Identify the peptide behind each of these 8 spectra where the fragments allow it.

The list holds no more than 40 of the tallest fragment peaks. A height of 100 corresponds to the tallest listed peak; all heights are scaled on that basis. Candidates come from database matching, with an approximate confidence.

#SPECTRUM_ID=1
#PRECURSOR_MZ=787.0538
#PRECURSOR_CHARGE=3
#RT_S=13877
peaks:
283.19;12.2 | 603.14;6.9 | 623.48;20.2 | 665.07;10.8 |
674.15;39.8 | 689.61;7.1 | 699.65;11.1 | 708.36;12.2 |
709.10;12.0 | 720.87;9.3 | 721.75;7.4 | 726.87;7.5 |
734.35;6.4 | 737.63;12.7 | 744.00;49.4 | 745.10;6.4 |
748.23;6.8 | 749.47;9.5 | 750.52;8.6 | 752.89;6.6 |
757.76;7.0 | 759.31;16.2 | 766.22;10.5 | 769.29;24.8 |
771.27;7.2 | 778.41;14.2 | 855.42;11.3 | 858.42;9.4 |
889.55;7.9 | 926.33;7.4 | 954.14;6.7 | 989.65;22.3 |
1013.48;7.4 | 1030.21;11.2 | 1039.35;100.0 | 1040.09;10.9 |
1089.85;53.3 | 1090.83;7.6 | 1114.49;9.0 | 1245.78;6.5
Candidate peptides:
#1 (tmt)-GSLLGC(cam)SIDITSAADSEAVTY (90%)
Cleavages seen: 8 of 20
Observed mass: 2358.140 Da
What each peak is: 283.19 [y2] | 623.48 [b10++] | 665.07 [b11-H2O++] | 674.15 [b11++] | 708.36 [b12-H2O++] | 744.00 [b13-H2O++] | 752.89 [b13++] | 766.22 [y7-H2O] | 855.42 [y8] | 889.55 [b16++] | 926.33 [y9] | 954.14 [b17++] | 989.65 [b18++ or a8] | 1013.48 [y10] | 1030.21 [b19-H2O++] | 1039.35 [b19++] | 1089.85 [b20++] | 1114.49 [y11] | 1245.78 [b10]

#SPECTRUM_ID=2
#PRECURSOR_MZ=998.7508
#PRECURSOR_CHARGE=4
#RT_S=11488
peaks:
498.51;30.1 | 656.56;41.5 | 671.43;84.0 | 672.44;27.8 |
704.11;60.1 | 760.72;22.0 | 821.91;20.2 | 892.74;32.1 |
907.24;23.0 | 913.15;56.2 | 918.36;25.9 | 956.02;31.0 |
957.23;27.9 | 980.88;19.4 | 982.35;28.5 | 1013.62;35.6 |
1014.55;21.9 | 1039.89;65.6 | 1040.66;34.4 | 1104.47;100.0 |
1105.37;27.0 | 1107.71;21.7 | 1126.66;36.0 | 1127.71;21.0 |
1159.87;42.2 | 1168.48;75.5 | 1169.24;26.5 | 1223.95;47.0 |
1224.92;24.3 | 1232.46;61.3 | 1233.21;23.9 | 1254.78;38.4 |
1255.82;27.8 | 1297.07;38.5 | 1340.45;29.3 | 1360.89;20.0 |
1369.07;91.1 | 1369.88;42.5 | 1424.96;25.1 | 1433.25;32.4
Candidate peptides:
#1 (tmt)-AEQLPSSALQGSEQQEDQDEALPSSIQELHQ(deam)LVR as its M+1 isotope (35%)
#2 (tmt)-AEQLPSSALQGSEQQEDQDEALPSSIQ(deam)ELHQLVR as its M+1 isotope (30%)
#3 (tmt)-AEQLPSSALQGSEQQEDQ(deam)DEALPSSIQELHQLVR as its M+1 isotope (15%)
#4 (tmt)-AEQLPSSALQGSEQQEDQDEALPSSIQELHQLVR as its M+2 isotope (10%)
Either deamidation, or the instrument picked a heavier isotope.
Observed mass: 3990.974 Da (M+1 peak)
What each peak is under the best match: 671.43 [b4] | 672.44 [b4 M+1] | 913.15 [y24+++] | 956.02 [y25+++] | 982.35 [y17++] | 1013.62 [b8] | 1039.89 [y18++] | 1104.47 [y19++] | 1107.71 [y30+++] | 1126.66 [b9] | 1127.71 [b9 M+1] | 1168.48 [y20++] | 1232.46 [y21++] | 1254.78 [b10] | 1255.82 [b10 M+1] | 1297.07 [y22++] | 1369.07 [y24++] | 1433.25 [y25++]

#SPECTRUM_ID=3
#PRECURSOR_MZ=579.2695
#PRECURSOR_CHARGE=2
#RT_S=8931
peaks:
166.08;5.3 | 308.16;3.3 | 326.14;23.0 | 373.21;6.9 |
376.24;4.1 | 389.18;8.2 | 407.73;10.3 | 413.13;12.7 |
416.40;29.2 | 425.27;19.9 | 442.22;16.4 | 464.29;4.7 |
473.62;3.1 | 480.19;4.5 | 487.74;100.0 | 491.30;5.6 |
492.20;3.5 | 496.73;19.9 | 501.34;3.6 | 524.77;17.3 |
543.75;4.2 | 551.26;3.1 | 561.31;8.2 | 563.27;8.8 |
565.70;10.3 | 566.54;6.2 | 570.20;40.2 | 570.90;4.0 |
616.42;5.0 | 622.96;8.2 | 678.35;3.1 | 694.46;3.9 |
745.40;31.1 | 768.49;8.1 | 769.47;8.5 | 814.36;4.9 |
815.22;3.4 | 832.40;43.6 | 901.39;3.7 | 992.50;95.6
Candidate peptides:
#1 (tmt)-LGTDESC(cam)F (99%)
Cleavages seen: 5 of 7
Observed mass: 1156.524 Da
What each peak is: 166.08 [y1] | 308.16 [y2-H2O] | 326.14 [y2] | 413.13 [y3] | 501.34 [b3] | 570.20 [p-H2O++] | 616.42 [b4] | 745.40 [b5] | 814.36 [b6-H2O] | 832.40 [b6] | 992.50 [b7]

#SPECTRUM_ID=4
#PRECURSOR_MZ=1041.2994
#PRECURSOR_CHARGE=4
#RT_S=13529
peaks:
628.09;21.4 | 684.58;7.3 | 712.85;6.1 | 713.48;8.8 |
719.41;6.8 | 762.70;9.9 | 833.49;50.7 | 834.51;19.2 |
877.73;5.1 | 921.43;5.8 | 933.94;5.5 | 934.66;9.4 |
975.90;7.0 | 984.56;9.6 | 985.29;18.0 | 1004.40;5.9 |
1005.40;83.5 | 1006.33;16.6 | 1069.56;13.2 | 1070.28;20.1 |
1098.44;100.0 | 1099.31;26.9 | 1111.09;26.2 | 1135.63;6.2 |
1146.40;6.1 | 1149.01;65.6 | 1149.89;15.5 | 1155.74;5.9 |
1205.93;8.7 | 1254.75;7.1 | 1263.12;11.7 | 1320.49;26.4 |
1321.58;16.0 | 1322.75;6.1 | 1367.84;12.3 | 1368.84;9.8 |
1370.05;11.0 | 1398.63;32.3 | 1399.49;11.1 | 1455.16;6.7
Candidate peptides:
#1 (tmt)-NLDFNPPQVLGVDDITGEPLVQQEDDK(tmt)PEALAAR (90%)
Cleavages seen: 11 of 33
Observed mass: 4161.168 Da
What each peak is: 628.09 [b9++] | 684.58 [b10++] | 719.41 [b4] | 762.70 [b12++] | 833.49 [b5] | 834.51 [b5 M+1] | 984.56 [b16++] | 1005.40 [y16++] | 1069.56 [y17++] | 1098.44 [y18++] | 1149.01 [y19++ or y30+++] | 1155.74 [b8] | 1254.75 [b9] | 1263.12 [y21++] | 1320.49 [y22++] | 1367.84 [b10] | 1368.84 [b10 M+1] | 1370.05 [y23++] | 1398.63 [y24++] | 1455.16 [y25++]

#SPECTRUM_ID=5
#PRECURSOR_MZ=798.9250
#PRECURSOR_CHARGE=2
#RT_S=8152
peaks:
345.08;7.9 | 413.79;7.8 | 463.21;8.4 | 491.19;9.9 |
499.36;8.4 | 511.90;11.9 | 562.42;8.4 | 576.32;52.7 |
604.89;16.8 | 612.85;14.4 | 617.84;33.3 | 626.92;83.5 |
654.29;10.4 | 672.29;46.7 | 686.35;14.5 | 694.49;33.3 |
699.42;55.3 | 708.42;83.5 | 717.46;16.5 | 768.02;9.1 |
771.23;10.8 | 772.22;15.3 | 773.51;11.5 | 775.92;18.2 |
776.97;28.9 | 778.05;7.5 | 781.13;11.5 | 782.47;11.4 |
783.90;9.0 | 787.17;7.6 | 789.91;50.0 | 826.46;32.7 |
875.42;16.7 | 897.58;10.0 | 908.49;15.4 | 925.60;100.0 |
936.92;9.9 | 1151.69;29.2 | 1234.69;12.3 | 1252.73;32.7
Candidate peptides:
#1 (tmt)-LRPTEVPETYY (99%)
Cleavages seen: 7 of 10
Observed mass: 1595.835 Da
What each peak is: 345.08 [y2] | 413.79 [b5++] | 499.36 [b2] | 511.90 [b7++] | 576.32 [b8++] | 626.92 [b9++] | 654.29 [y5-H2O] | 672.29 [y5] | 708.42 [b10++] | 771.23 [y6] | 789.91 [p-H2O++] | 826.46 [b5] | 897.58 [a6] | 908.49 [b6-NH3] | 925.60 [b6] | 1151.69 [b8] | 1234.69 [b9-H2O] | 1252.73 [b9]

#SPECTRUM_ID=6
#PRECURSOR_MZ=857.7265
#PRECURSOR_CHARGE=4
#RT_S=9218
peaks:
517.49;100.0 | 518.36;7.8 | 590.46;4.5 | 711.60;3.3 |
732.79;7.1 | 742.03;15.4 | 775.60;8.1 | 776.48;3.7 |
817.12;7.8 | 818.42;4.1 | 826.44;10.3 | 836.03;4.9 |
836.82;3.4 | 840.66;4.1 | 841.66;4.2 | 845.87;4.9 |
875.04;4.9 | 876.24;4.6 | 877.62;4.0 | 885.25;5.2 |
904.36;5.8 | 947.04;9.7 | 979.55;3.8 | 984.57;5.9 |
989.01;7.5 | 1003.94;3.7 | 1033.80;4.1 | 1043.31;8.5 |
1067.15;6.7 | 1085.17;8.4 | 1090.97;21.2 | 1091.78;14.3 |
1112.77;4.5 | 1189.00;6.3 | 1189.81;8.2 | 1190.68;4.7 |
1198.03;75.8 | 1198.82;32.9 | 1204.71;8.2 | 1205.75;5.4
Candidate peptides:
#1 (tmt)-AYPK(tmt)DPYQEEK(tmt)WPQGFGQLTK(tmt) as its M+1 isotope (98%)
Cleavages seen: 7 of 20
Observed mass: 3426.877 Da (M+1 peak)
What each peak is: 517.49 [b5++] | 590.46 [y3] | 742.03 [b12+++] | 775.60 [y5] | 776.48 [y5 M+1] | 840.66 [b10++] | 979.55 [y7] | 1033.80 [b5] | 1043.31 [y20+++] | 1198.03 [y16++] | 1204.71 [y9] | 1205.75 [y9 M+1]

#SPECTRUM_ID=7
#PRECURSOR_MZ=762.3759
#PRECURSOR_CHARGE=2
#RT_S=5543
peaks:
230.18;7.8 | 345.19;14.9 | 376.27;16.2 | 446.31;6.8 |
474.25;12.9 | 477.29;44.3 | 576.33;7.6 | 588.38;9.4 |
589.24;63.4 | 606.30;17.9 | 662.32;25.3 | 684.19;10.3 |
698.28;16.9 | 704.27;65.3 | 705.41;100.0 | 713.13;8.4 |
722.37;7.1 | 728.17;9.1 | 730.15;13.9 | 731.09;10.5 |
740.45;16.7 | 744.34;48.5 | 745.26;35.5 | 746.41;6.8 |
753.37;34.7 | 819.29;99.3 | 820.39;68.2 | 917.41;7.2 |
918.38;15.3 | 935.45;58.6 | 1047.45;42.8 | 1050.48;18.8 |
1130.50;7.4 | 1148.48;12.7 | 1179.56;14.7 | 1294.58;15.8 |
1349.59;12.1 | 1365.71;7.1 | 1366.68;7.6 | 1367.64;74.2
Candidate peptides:
#1 (tmt)-DEDDDVETK(tmt) (99%)
Cleavages seen: 8 of 8
Observed mass: 1522.737 Da
What each peak is: 345.19 [b1] | 376.27 [y1] | 446.31 [a2] | 474.25 [b2] | 477.29 [y2] | 588.38 [y3-H2O] | 589.24 [b3] | 606.30 [y3] | 704.27 [b4] | 705.41 [y4] | 753.37 [p-H2O++] | 819.29 [b5] | 820.39 [y5] | 917.41 [y6-H2O] | 918.38 [b6] | 935.45 [y6] | 1047.45 [b7] | 1050.48 [y7] | 1130.50 [b8-H2O] | 1148.48 [b8] | 1179.56 [y8]

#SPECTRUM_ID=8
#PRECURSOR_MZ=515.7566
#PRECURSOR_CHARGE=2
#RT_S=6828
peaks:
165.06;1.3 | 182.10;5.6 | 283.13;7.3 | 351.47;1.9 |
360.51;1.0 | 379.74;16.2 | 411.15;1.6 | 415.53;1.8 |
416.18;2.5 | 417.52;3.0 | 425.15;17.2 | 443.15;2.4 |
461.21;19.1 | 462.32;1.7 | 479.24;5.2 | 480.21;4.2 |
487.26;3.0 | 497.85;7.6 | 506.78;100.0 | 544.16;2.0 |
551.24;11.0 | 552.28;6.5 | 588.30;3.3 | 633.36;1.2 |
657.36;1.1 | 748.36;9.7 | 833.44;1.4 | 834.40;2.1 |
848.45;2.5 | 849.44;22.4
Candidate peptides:
#1 (tmt)-GSITC(cam)TY (99%)
Cleavages seen: 4 of 6
Observed mass: 1029.499 Da
What each peak is: 182.10 [y1] | 283.13 [y2] | 425.15 [y3-H2O] | 443.15 [y3] | 487.26 [b3] | 506.78 [p-H2O++] | 588.30 [b4] | 748.36 [b5] | 849.44 [b6]

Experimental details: Material from Rattus norvegicus was analysed. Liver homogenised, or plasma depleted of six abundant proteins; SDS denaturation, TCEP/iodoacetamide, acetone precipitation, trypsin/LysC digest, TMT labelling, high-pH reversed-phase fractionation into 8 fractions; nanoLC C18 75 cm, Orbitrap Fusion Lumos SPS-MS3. Conditions of this sample: strain: Han Wistar (RjHan:WI); time: 12 weeks on diet; diet: CDAA and CSAA animals mixed in one TMT plex. Enzyme: trypsin. Spectra from Orbitrap Fusion Lumos, fragmentation method CID. Fragment m/z values are accurate only to about 0.5.